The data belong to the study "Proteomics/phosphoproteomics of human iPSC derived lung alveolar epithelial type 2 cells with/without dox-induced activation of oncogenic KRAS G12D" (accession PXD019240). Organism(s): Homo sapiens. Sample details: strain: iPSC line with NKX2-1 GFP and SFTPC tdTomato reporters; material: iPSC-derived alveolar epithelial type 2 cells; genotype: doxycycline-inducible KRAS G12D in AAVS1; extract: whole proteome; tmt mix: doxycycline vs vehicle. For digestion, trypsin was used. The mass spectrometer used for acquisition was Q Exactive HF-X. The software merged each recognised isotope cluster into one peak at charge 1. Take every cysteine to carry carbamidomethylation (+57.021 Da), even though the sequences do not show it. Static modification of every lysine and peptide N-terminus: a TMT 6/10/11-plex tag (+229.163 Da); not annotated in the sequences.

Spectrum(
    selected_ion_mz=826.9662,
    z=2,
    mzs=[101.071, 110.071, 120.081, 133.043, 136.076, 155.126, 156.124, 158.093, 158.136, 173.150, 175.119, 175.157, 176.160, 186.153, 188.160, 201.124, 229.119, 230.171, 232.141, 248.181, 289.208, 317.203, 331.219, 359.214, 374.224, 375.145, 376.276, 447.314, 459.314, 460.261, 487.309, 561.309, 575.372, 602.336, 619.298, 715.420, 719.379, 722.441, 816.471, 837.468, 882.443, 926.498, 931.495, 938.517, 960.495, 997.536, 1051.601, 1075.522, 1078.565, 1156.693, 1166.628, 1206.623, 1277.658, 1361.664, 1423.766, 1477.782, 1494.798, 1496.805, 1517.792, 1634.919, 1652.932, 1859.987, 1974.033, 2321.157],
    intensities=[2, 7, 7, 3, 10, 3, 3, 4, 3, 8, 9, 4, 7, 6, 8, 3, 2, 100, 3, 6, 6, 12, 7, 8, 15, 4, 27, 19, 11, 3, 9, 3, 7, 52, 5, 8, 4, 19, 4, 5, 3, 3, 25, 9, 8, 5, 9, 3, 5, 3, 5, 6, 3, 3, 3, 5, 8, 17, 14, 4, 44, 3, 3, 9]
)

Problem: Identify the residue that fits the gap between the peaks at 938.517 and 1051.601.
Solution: Subtraction gives 113.084, which matches the residue mass of leucine or isoleucine (L/I) (113.084).

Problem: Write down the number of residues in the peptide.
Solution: Length: 11 residues.

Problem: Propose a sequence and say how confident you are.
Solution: SGIDITDFQAK (prob. 0.99)

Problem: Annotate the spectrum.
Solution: 376.276 -> y1 +K, 447.314 -> y2 +A, 575.372 -> y3 +Q, 722.441 -> y4 +F, 837.468 -> y5 +D, 938.517 -> y6 +T, 1051.601 -> y7 +I, 1166.628 -> y8 +D, 317.203 -> b1 +S, 374.224 -> b2 +G, 487.309 -> b3 +I, 602.336 -> b4 +D, 715.420 -> b5 +I, 816.471 -> b6 +T, 931.495 -> b7 +D, 1078.565 -> b8 +F, 1206.623 -> b9 +Q, 1277.658 -> b10 +A, 289.208 -> a1, 459.314 -> a3, 1652.932 -> prec, 201.124 -> internal ID-CO, 229.119 -> internal ID, 101.071 -> imm(Q), 120.081 -> imm(F), 230.171 -> tag ion

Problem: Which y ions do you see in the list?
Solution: y1, y2, y3, y4, y5, y6, y7 and y8.